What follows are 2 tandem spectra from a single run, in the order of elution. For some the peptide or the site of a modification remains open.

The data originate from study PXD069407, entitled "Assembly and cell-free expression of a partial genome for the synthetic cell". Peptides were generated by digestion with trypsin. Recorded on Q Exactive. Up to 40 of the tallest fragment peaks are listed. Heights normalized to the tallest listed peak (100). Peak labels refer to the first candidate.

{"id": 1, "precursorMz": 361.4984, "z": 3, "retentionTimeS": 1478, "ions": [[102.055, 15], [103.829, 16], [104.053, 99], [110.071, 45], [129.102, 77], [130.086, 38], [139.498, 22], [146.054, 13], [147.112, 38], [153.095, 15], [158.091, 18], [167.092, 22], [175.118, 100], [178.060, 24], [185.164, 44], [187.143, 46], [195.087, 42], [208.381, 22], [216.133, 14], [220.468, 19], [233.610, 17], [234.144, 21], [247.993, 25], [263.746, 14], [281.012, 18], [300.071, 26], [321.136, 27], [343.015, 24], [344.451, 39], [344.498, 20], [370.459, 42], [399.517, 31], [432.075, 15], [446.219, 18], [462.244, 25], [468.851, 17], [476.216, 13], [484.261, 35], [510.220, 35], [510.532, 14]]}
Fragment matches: none made
Top candidate: no peptide assigned

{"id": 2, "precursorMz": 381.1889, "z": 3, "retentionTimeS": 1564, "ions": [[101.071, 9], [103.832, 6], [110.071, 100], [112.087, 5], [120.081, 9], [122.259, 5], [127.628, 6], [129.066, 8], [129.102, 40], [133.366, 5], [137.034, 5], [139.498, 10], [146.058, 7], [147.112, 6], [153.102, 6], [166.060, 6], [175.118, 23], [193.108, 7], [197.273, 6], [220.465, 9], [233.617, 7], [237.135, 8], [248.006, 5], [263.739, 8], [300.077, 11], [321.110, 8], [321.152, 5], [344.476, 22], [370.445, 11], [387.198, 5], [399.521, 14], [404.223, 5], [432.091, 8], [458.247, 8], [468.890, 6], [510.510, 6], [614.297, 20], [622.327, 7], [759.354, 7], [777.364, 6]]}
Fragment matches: none made
Top candidate: unassigned